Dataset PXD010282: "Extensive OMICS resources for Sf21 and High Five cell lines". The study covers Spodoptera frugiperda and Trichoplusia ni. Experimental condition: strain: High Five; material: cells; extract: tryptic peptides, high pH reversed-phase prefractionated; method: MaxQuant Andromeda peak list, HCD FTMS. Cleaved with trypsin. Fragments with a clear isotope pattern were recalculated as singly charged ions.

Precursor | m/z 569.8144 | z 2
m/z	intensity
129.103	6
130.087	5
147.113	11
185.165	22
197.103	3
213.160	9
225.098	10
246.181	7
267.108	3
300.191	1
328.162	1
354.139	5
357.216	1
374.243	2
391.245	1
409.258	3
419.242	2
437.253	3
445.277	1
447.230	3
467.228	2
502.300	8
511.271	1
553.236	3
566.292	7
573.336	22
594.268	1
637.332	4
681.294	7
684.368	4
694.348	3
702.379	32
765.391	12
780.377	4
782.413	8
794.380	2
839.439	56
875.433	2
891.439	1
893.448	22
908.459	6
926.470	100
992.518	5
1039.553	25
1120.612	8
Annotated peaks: y(1)-H2O = 129.103; y(1)-NH3 = 130.087; y(1) = 147.113; a(2) = 185.165; int SH-CO = 197.103; b(2) = 213.160; int SH = 225.098; y(2) = 246.181; int HE = 267.108; b(3) = 300.191; int AGAQ = 328.162; int SHE = 354.139; y(3)-NH3 = 357.216; y(3) = 374.243; a(4) = 409.258; b(4)-H2O = 419.242; b(4) = 437.253; y(4) = 445.277; b(9)++ = 447.230; int LSHE = 467.228; y(5) = 502.300; y(10)-H2O++ = 511.271; b(5) = 566.292; y(6) = 573.336; b(6) = 637.332; y(7)-H2O = 684.368; b(7) = 694.348; y(7) = 702.379; b(8) = 765.391; y(8) = 839.439; b(9)-H2O = 875.433; b(9) = 893.448; y(9)-H2O = 908.459; y(9) = 926.470; b(10) = 992.518; y(10) = 1039.553
Call: VLSHEAGAQVK
Confidence: 0.99
Elemental formula: C49H83N15O16
Calculated mass: 1137.6142 Da
Intensity explained: 92%
Bonds covered: 10 of 10
Measured neutral mass: 1137.614 Da